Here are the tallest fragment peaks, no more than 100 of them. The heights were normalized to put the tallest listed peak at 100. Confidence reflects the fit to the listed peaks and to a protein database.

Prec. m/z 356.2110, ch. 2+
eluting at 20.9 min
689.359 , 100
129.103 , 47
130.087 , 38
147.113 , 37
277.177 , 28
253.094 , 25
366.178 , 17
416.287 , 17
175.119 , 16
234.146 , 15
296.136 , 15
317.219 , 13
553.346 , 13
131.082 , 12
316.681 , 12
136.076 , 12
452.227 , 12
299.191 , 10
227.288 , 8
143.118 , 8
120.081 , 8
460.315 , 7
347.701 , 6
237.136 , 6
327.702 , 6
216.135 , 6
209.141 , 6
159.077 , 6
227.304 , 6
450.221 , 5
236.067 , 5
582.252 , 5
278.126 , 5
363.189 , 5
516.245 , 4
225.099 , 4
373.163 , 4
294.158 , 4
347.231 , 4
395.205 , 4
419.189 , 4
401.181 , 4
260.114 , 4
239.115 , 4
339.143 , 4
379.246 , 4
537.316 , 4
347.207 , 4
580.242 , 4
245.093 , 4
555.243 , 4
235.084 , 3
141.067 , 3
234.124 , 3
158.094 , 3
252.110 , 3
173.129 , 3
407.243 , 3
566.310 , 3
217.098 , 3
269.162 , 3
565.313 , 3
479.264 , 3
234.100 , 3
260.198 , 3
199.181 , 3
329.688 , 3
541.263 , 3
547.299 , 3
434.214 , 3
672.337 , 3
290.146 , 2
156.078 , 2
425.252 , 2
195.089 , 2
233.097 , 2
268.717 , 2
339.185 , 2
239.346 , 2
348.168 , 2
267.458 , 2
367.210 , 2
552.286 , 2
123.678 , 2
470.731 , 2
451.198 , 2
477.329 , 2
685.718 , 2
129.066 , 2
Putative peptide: GTHVGLK 99%
Theoretical neutral mass: 710.4075 Da; Mass error: -0.1 ppm; Matched intensity: 41%; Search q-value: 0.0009; Order taken from the database: none
Fragment matches:
129.103 → y1-18
130.087 → y1-17
131.082 → a2
141.067 → b2-18
147.113 → y1
159.077 → b2
260.198 → y2
277.177 → y5^2+
278.126 → b3-18
294.158 → HVG internal
296.136 → b3
317.219 → y3
327.702 → y6^2+
347.207 → p-18^2+
347.701 → p-17^2+
367.210 → a4
395.205 → b4
407.243 → HVGL internal
416.287 → y4
434.214 → b5-18
452.227 → b5
537.316 → a6
547.299 → b6-18
553.346 → y5
565.313 → b6

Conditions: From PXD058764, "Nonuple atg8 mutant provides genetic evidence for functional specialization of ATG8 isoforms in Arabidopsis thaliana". Sampled organism(s): Arabidopsis thaliana. Conditions of this sample: strain: Col-0; material: seedlings, 7-day-old; extract: streptavidin pull-down of biotinylated proteins, on-bead trypsin digest. The proteins underwent trypsin digestion. Spectra were recorded on Orbitrap Exploris 480 using HCD fragmentation.